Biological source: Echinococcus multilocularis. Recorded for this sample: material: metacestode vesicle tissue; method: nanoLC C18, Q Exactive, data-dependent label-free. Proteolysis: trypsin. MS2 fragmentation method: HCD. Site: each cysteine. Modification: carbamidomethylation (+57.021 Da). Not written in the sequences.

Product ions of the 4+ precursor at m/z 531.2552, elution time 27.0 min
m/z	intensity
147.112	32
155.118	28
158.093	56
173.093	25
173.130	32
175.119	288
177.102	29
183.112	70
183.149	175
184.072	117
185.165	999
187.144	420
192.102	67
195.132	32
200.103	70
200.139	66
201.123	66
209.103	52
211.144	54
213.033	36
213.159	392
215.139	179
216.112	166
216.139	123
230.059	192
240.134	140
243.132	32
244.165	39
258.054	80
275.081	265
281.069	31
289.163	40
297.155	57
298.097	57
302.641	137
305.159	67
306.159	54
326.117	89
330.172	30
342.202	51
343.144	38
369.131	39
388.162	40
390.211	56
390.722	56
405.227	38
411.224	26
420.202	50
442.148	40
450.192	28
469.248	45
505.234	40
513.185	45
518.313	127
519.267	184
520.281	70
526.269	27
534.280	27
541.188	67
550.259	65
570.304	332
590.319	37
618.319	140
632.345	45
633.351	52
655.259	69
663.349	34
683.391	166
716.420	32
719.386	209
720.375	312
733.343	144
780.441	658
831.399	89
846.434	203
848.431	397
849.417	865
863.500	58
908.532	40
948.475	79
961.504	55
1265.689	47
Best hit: CNIGDCHATGQKPITFFR - near certain, 99%
Modifications: only the fixed ones; Chemical formula: C91H140N28O27S2; Monoisotopic mass: 2120.9884 Da; Precursor error: +1.5 ppm; Backbone bonds with an ion: 9 of 17; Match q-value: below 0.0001; Organism: Echinococcus multilocularis
Explained peaks: [(158.093, "y1-NH3"), (175.119, "y1"), (258.054, "b2-NH3"), (275.081, "b2"), (305.159, "y2-NH3"), (342.202, "y5++"), (369.131, "int. CHA"), (388.162, "b3"), (390.722, "y6++"), (469.248, "y3"), (570.304, "y4"), (633.351, "y11++"), (683.391, "y5"), (780.441, "y6"), (908.532, "y7"), (1265.689, "y11")]
Probable second peptide in the scan: LVESDLVMR/2 at m/z 531.29, with b2 213.159, y2 306.159, y3 405.227, y4 518.313, y6 720.375, y7 849.417, y8 948.475